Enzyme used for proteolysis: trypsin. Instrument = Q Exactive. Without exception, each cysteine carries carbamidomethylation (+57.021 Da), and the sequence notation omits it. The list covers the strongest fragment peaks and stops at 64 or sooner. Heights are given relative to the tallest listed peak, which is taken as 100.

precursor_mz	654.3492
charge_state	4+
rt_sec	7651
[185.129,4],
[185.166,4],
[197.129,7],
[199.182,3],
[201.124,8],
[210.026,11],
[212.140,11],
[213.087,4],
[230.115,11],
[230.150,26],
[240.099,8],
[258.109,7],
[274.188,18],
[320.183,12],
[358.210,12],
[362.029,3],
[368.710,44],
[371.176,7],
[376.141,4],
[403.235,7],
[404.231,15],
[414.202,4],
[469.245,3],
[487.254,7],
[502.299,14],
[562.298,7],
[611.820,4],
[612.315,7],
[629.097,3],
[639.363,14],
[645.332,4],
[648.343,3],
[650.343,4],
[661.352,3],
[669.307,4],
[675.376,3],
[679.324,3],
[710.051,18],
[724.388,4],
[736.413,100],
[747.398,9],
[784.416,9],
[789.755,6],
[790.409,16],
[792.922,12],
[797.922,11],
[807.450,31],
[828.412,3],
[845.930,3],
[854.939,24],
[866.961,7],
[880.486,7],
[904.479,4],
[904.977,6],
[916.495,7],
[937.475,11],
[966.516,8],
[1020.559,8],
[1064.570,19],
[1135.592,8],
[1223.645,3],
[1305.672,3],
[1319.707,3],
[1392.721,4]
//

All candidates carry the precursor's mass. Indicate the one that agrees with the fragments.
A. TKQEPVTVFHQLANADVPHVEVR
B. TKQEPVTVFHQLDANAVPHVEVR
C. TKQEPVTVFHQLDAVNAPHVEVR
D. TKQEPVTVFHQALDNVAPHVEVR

Select D (TKQEPVTVFHQALDNVAPHVEVR). Ion matches (b and y): 19 for A, 21 for B, 23 for C and 25 for D.

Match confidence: confident
Fragment ions: 185.129 -> int(AL) | 197.129 -> int(PV) | 201.124 -> int(VT) | 212.140 -> b(2)-H2O | 230.115 -> int(QE-CO) | 230.150 -> b(2) | 240.099 -> int(QE-H2O) | 258.109 -> int(QE) | 274.188 -> y(2) | 320.183 -> y(5)(2+) | 358.210 -> b(3) | 368.710 -> y(6)(2+) | 403.235 -> y(3) | 404.231 -> y(7)(2+) | 414.202 -> int(ALDN) | 469.245 -> b(4)-H2O | 487.254 -> b(4) | 502.299 -> y(4) | 562.298 -> int(PHVEV) | 639.363 -> y(5) | 648.343 -> b(11)(2+) | 710.051 -> y(19)(3+) | 724.388 -> y(13)(2+) | 736.413 -> y(6) | 784.416 -> b(7) | 792.922 -> y(14)(2+) | 797.922 -> b(14)(2+) | 807.450 -> y(7) | 845.930 -> b(15)-H2O(2+) | 854.939 -> b(15)(2+) | 904.479 -> b(16)(2+) | 904.977 -> b(16)(2+)+i | 966.516 -> y(17)(2+) | 1020.559 -> y(9) | 1064.570 -> y(19)(2+) | 1135.592 -> y(10) | 1319.707 -> y(12)